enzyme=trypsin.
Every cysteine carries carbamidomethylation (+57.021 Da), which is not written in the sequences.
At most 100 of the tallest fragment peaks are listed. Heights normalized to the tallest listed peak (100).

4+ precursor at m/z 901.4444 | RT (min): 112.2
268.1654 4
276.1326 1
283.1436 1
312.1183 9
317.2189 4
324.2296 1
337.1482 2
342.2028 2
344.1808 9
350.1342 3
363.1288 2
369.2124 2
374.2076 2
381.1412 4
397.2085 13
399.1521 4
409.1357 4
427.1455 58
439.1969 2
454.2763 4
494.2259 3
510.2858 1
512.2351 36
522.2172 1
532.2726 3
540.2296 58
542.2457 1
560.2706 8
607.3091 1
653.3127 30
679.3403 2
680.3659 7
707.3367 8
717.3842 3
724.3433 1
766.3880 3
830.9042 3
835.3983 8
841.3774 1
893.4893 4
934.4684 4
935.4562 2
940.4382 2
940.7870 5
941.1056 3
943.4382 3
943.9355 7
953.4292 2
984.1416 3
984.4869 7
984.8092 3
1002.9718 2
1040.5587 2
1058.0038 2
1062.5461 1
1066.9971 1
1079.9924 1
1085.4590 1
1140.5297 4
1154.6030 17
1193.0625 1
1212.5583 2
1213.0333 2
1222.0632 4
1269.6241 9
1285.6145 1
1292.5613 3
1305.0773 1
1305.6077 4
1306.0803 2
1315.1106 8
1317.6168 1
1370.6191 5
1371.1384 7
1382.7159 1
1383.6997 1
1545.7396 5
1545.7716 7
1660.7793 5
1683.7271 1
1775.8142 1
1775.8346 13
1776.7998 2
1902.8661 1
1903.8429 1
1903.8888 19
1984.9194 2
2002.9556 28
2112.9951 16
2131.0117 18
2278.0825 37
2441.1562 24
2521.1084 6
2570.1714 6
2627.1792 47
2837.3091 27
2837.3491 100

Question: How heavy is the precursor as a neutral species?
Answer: That works out to 3601.748 Da: (m/z − 1.00728) × 4.

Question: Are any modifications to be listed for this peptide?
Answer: Yes, cyclisation to pyroglutamate on the N-terminus.

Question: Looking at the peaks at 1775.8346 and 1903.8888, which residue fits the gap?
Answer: Gap: 128.0542 | Match: glutamine (Q) | Residue mass: 128.0586

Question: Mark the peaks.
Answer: 268.1654: internal PLG | 276.1326: internal FQ | 312.1183: b3 | 317.2189: y3 | 324.2296: internal LIP | 342.2028: internal DIL | 350.1342: internal GEY | 397.2085: internal PLGE | 399.1521: a4 | 409.1357: b4-H2O | 427.1455: b4 | 439.1969: internal YFQ | 454.2763: y4 | 512.2351: a5 | 522.2172: b5-H2O | 540.2296: b5 | 560.2706: internal PLGEY | 653.3127: b6 | 680.3659: y6 | 707.3367: internal PLGEYF | 766.3880: b7 | 830.9042: y14++ | 893.4893: y8 | 943.4382: y16-H2O++ | 943.9355: y16-NH3++ | 984.1416: y25+++ | 1040.5587: y9 | 1154.6030: y10 | 1212.5583: y20-NH3++ | 1269.6241: y11 | 1285.6145: y21++ | 1305.6077: y22-NH3++ | 1382.7159: y12 | 1545.7716: y13 | 1660.7793: y14 | 1775.8346: y15 | 1903.8888: y16 | 1984.9194: y17-H2O | 2002.9556: y17 | 2112.9951: y18-H2O | 2131.0117: y18 | 2278.0825: y19 | 2441.1562: y20 | 2570.1714: y21 | 2627.1792: y22 | 2837.3491: y24

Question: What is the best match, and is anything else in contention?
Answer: [Gln->pyro-Glu]-QAEDILIPLGEYFQVQDDYLDNFGRPEHIGK (confidence 0.99)

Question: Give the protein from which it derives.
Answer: Farnesyl diphosphate synthase (SMACR_03244, A0A8S9A2J7), residues 219 to 249.

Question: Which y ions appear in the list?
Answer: y3, y4, y6, y8, y9, y10, y11, y12, y13, y14, y15, y16, y17, y18, y19, y20, y21, y22, y24 and y25.

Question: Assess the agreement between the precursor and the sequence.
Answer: Using the theoretical m/z of 901.4414, one obtains an error of +3.3 ppm.

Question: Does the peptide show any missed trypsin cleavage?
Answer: No.